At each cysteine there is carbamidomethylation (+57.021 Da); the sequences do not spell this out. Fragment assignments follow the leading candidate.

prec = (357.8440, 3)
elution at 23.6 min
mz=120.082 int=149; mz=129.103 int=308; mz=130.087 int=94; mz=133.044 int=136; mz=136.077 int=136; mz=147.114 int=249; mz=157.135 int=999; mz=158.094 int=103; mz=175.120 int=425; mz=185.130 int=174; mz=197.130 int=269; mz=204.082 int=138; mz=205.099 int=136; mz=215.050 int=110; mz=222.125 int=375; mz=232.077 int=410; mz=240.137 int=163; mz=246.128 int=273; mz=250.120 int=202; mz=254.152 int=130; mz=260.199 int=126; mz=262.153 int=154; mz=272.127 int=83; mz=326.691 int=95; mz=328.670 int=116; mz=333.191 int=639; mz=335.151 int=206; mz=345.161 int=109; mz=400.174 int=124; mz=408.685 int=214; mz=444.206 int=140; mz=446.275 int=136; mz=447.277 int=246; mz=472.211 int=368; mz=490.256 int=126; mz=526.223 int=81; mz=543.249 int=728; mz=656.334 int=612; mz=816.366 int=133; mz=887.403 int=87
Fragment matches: 133.044 imm(C(cam)), 157.135 a2, 158.094 y1-NH3, 175.120 y1, 185.130 b2, 204.082 internal AC-CO, 232.077 internal AC, 272.127 y4²⁺, 328.670 y5²⁺, 335.151 y2, 345.161 internal LAC, 400.174 y6-NH3²⁺, 408.685 y6²⁺, 444.206 y7²⁺, 472.211 y3, 526.223 y4-NH3, 543.249 y4, 656.334 y5, 816.366 y6, 887.403 y7
Best hit: ALACLAHCR [very high, 99%]
Modified residues: only the fixed ones
Intensity explained: 57%
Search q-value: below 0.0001
From protein: Calsyntenin-1 (LOC113495942, A0A7E5VQW4)
Protein's organism: Trichoplusia ni
Precursor neutral mass: 1070.510 Da
Order not shown by the fragments: A1-L2

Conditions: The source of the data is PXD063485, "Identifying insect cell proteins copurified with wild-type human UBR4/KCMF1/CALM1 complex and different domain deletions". Species: Trichoplusia ni. Sample details: strain: High Five cells; material: purified recombinant human UBR4/KCMF1/CALM1 complex with copurified insect proteins; extract: HisTrap affinity and size-exclusion purification. Proteolytic enzyme: trypsin. The fragmentation method was HCD, and the measurements were made on Orbitrap Exploris 480.